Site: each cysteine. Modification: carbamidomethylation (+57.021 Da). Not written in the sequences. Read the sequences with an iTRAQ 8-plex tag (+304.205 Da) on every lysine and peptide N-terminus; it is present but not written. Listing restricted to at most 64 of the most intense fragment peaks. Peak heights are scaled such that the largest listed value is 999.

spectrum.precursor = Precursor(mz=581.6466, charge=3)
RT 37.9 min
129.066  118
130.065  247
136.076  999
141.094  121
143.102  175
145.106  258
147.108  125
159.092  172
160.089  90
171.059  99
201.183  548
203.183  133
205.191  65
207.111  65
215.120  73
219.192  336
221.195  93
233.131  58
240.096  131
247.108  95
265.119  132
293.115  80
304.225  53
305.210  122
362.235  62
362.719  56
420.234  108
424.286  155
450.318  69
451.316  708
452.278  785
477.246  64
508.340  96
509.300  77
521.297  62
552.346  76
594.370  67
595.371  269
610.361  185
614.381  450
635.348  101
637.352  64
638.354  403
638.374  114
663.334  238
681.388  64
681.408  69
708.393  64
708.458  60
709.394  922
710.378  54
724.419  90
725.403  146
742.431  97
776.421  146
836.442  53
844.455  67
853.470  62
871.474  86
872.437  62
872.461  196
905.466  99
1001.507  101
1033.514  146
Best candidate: FWAYEQYK
Confidence: high
Modifications: only the fixed ones | Chemical formula: C71[13C]14H119N17[15N]2O20 | Calculated monoisotopic mass: 1741.9289 Da | Error: -6.3 ppm | Matched intensity: 51% | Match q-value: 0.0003 | Organism: Mus musculus
Fragment assignments: 136.076 is imm. Y, 709.394 is b3, 452.278 is b1, 451.316 is y1, 614.381 is y2, 638.354 is b2, 872.461 is b4, 610.361 is a2, 159.092 is imm. W, 424.286 is a1, 725.403 is y3-NH3, 305.210 is intact tag, 1001.507 is b5, 742.431 is y3, 871.474 is y4, 681.408 is a3, 853.470 is y4-H2O

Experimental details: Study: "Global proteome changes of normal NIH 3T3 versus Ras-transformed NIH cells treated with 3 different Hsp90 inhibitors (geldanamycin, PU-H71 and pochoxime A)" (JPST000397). Taxon: Mus musculus. Experimental condition: material: cultured fibroblast cells; time: 24 h treatment; medium: DMEM with 10% fetal bovine serum; mixed in run: normal NIH-3T3 and Ras-transformed NIH-3T3 cells treated with vehicle (DMSO), geldanamycin, PU-H71 or pochoxime A. For digestion, trypsin was used. Spectra from TripleTOF 5600.